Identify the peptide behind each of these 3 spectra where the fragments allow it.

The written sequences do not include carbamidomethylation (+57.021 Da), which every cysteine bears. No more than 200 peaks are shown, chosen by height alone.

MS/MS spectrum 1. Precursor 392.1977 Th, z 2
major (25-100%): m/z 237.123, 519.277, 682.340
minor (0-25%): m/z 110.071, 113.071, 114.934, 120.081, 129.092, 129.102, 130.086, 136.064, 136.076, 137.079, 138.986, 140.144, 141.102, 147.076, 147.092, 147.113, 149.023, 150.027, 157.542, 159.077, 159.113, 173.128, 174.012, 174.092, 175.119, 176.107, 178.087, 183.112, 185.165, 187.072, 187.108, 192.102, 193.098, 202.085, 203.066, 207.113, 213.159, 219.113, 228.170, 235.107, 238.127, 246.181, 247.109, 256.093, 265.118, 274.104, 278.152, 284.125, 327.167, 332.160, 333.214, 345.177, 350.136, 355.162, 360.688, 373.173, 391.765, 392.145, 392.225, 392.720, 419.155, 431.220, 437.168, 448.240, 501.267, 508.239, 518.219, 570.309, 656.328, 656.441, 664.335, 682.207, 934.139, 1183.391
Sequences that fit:
1. YTAATEK, 0.50
Ion assignments: a2 237.123; y5 519.277; immonium Y 136.076; y1 147.113; y4 448.240; a2 isotope 238.127; b2 265.118; y1-H2O 129.102; y1-NH3 130.086; y5-H2O 501.267; internal TAAT 345.177; internal AATE 373.173; b2-H2O 247.109; b5 508.239; immonium Y isotope 137.079

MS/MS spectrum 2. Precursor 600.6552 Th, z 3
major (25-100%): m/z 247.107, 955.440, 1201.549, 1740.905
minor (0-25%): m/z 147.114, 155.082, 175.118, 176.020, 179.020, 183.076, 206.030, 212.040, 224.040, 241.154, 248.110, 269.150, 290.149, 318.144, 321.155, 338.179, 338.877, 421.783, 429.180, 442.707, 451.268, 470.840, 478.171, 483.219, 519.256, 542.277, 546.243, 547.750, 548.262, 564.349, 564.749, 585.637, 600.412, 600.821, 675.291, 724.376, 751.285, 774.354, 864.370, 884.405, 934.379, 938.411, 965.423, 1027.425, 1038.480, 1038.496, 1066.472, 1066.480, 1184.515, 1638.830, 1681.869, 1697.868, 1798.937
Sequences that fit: unidentified

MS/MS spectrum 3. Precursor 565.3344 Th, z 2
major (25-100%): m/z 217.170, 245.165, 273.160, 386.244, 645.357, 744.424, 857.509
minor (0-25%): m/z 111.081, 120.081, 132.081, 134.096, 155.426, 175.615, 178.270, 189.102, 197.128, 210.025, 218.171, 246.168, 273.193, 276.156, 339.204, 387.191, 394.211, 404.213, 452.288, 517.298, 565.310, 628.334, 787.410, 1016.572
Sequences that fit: no confident match

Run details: The sample was taken from Mus musculus. Recorded for this sample: strain: GC-1 spermatogonial cell line; material: cell lysate; genotype: Flag-SENP8 overexpression; extract: anti-Flag immunoprecipitation, in-gel digest. Digestion was done with trypsin. What were the spectra measured on? Orbitrap Fusion Lumos. Multiply charged fragments may be listed at their singly charged m/z, since the data were charge-deconvoluted.